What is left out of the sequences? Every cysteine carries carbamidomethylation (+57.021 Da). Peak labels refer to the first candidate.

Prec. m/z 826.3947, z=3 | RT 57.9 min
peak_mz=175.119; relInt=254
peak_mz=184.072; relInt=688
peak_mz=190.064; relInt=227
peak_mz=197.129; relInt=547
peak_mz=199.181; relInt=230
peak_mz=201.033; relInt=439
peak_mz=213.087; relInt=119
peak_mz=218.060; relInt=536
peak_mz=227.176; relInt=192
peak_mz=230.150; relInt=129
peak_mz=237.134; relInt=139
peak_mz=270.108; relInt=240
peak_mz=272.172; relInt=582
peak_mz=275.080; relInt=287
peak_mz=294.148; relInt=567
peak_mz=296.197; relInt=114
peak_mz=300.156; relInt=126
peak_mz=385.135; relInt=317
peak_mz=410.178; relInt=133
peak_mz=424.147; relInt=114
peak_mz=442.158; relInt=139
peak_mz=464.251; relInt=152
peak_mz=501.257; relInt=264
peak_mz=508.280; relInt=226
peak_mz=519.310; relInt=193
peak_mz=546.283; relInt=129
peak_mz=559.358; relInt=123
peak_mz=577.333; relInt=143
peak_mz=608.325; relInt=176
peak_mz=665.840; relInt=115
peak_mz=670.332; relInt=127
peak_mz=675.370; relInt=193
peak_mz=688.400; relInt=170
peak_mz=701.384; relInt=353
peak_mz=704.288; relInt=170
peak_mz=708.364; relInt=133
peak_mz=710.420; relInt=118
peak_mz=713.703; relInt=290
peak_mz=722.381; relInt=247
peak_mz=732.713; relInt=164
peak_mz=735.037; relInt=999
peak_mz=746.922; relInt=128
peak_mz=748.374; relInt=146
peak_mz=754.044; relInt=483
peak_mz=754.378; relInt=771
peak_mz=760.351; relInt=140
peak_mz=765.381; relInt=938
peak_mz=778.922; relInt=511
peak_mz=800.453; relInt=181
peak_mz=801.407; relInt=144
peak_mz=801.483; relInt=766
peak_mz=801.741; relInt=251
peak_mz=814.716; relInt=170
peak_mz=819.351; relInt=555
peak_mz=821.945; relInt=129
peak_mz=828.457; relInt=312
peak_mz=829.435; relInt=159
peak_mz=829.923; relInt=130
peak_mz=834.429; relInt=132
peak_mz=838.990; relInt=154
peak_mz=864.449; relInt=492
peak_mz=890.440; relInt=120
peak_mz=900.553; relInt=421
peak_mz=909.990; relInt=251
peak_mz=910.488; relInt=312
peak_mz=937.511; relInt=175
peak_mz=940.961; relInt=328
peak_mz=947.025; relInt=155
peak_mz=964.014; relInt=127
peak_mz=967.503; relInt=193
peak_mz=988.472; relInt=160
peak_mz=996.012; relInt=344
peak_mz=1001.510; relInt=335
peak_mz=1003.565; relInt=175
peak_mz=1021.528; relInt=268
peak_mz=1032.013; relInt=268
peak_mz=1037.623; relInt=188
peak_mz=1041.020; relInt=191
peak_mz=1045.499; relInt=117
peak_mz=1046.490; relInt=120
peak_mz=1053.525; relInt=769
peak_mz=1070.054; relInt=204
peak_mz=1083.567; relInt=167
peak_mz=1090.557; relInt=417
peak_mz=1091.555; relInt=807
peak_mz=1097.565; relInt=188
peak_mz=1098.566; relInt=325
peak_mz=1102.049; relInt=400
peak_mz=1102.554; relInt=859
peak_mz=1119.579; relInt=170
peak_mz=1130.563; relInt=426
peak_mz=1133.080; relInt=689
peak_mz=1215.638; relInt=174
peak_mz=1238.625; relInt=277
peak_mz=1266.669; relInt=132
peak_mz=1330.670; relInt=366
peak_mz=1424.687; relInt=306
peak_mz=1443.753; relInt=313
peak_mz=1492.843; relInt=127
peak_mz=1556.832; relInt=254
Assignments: 190.064 -> a2; 218.060 -> b2; 230.150 -> y2-CH4SO; 270.108 -> int(GPN[+0.9840]); 275.080 -> b3; 294.148 -> y2; 385.135 -> int(PN[+0.9840]GD); 501.257 -> y9^2; 508.280 -> y4; 608.325 -> y11^2; 665.840 -> y12^2; 701.384 -> y7-CH4SO; 708.364 -> y6; 722.381 -> y13^2; 735.037 -> y20^3; 746.922 -> y14-CH4SO^2; 754.044 -> y21^3; 754.378 -> y21^3 13C; 765.381 -> y7; 778.922 -> y14^2; 800.453 -> y8-CH4SO; 828.457 -> y15^2; 864.449 -> y8; 909.990 -> y16^2; 910.488 -> y16^2 13C; 937.511 -> y9-CH4SO; 964.014 -> y18-CH4SO^2; 967.503 -> y17^2; 996.012 -> y18^2; 1001.510 -> y9; 1021.528 -> y19-CH4SO^2; 1053.525 -> y19^2; 1070.054 -> y20-CH4SO^2; 1098.566 -> y21-CH4SO^2; 1102.049 -> y20^2; 1102.554 -> y10; 1130.563 -> y21^2; 1215.638 -> y11; 1266.669 -> y12-CH4SO; 1330.670 -> y12; 1443.753 -> y13; 1492.843 -> y14-CH4SO; 1556.832 -> y14
Interpretation: GCGPN[+0.9840]GDYVLLDLTHVGAETIM[+15.9949]K (prob. 0.99)
Modifications: deamidation on N5 and oxidation on M22
Chemical formula: C106H169N27O37S2
Calculated mass: 2476.1614 Da
Explained intensity: 52%
Backbone bonds with an ion: 18 of 22
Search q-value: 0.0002
Taxon: Cupriavidus necator

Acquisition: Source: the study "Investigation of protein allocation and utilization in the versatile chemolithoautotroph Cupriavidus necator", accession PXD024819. Material from Cupriavidus necator H16 was analysed. The sample: strain: H16 (DSM 428); genome: GCA_000009285.2; material: whole cells; setting: chemostat steady state; medium: minimal medium, ammonium limitation (fructose carbon source); dilution rate: 0.20 per hour. Proteolytic enzyme: trypsin. Instrument: Q Exactive HF; fragmentation: HCD.